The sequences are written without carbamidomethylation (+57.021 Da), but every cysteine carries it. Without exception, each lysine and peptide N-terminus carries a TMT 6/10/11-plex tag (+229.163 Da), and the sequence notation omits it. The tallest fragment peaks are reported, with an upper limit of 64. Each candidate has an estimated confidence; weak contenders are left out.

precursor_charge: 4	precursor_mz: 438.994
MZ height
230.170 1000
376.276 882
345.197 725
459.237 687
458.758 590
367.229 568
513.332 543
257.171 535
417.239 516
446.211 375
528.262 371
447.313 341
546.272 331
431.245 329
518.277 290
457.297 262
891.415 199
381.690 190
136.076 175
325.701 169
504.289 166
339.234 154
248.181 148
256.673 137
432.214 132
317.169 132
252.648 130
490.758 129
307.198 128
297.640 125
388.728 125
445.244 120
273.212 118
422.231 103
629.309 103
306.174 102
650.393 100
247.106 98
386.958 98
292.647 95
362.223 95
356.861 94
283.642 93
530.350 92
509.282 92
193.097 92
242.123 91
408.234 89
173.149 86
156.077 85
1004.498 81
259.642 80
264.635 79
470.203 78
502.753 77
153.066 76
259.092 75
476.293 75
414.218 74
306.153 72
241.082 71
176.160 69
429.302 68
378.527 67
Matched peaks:
376.276: y1
513.332: y2
257.171: y2++
650.393: y3
325.701: y3++
367.229: b1
504.289: b2
252.648: b2++
317.169: b3++
381.690: b4++
891.415: b5
446.211: b5++
1004.498: b6
502.753: b6++
414.218: b8+++
339.234: a1
476.293: a2
230.170: tag ion
Best match: HHEEEIVHHK (near certain)
PTMs: only the fixed ones | Molecular formula: C72[13C]8H123N21[15N]2O21 | Calculated mass: 1751.9473 Da | Explained intensity: 40% | Bonds covered: 9 of 9 | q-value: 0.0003 | Source protein: ATPase inhibitor, mitochondrial (ATP5IF1, Q9UII2) | Position in protein: 73-82 | Residues the ladder does not order: none

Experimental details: This sample is of Homo sapiens origin. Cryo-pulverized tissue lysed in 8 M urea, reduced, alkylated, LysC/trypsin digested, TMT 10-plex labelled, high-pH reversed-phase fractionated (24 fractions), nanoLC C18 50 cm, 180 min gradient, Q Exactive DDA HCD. The proteins had been digested by trypsin. Instrument and fragmentation method: Q Exactive, HCD.